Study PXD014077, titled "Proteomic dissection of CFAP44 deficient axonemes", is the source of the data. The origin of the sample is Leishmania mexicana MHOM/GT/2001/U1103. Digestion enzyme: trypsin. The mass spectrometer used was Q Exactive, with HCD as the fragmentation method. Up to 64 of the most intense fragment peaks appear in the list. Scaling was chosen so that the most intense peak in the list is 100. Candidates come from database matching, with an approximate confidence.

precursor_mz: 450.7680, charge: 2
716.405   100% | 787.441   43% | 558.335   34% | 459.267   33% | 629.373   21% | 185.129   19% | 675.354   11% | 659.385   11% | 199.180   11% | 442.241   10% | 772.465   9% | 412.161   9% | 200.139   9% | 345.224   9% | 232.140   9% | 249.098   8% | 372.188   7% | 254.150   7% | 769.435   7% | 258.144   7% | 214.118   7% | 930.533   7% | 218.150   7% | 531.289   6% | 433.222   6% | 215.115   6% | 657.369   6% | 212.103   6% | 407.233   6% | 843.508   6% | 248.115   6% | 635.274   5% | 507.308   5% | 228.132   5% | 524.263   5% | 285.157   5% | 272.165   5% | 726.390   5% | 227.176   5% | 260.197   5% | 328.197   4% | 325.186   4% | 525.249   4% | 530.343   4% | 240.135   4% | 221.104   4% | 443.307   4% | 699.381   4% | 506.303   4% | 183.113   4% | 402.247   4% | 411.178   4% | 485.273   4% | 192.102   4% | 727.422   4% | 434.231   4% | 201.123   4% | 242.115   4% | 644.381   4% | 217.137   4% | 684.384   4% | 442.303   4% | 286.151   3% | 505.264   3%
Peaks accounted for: 232.140 = y2; 345.224 = y3; 459.267 = y4; 558.335 = y5; 629.373 = y6; 716.405 = y7; 787.441 = y8; 185.129 = b2; 215.115 = y2-NH3; 328.197 = y3-NH3; 442.241 = y4-NH3; 699.381 = y7-NH3; 769.435 = y8-H2O; 254.150 = b3-H2O; 325.186 = b4-H2O; 200.139 = int NI-CO; 214.118 = int VN; 228.132 = int NI; 240.135 = int SAV-H2O; 258.144 = int SAV; 285.157 = int AVN; 372.188 = int SAVN
Suggested sequence: LASAVNIGR, probability 99%
Molecular formula: C38H69N13O12 | Calculated monoisotopic mass: 899.5189 Da | Matched intensity: 61% | Backbone bonds with an ion: 7 of 8 | From protein: ABC transporter protein (LMXM_03_0160, E9AJQ1) | Protein positions: 108-116 | Taxon: Leishmania mexicana | Order not fixed by the main ion series: G8-R9
Probable co-eluting peptide: GTYTSAIEQVRK, charge 3, m/z 451.58; its peaks: 530.343 = y4; 659.385 = y5; 772.465 = y6; 843.508 = y7; 930.533 = y8